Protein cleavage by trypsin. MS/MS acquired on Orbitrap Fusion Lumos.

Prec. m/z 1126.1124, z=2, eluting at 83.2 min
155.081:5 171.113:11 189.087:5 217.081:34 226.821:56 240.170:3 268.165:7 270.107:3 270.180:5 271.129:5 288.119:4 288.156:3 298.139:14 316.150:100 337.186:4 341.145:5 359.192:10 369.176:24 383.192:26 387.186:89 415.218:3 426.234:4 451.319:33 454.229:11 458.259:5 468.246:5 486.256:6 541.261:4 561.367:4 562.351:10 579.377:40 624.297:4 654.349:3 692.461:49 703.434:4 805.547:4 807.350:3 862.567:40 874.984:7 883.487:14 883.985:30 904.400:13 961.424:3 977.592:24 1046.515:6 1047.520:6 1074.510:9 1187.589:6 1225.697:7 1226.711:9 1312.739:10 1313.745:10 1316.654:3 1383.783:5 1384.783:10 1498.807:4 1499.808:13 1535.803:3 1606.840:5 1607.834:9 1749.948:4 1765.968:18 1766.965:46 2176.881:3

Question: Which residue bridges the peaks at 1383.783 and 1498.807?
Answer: The interval measures 115.024 and matches aspartate (D), residue mass 115.027.

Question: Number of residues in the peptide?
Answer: Residues: 19.

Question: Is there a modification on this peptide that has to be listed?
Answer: Yes. What should be reported: a TMTpro tag on K19.

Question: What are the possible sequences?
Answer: {"SEVAVPGIDASTFDGIIQK(+304.21)": "99%"}

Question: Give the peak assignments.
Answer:
m/z 451.319: y1
m/z 579.377: y2
m/z 692.461: y3
m/z 805.547: y4
m/z 862.567: y5
m/z 977.592: y6
m/z 1225.697: y8
m/z 1312.739: y9
m/z 1383.783: y10
m/z 1498.807: y11
m/z 1765.968: y14
m/z 883.487: y14^2+
m/z 217.081: b2
m/z 316.150: b3
m/z 387.186: b4
m/z 486.256: b5
m/z 561.367: y2-H2O
m/z 562.351: y2-NH3
m/z 298.139: b3-H2O
m/z 369.176: b4-H2O
m/z 468.246: b5-H2O
m/z 189.087: a2
m/z 288.156: a3
m/z 359.192: a4
m/z 458.259: a5
m/z 155.081: internal PG
m/z 171.113: internal VA
m/z 268.165: internal AVP
m/z 270.180: internal VAV
m/z 383.192: internal PGID
m/z 454.229: internal PGIDA
m/z 541.261: internal PGIDAS
m/z 883.985: y14^2+ M+1
m/z 1226.711: y8 M+1
m/z 1313.745: y9 M+1

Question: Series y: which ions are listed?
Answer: y1, y2, y3, y4, y5, y6, y8, y9, y10, y11 and y14.

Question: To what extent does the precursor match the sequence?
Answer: The calculated m/z equals 1126.1107; accordingly, the error equals +1.5 ppm.

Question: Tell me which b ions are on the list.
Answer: b2, b3, b4 and b5.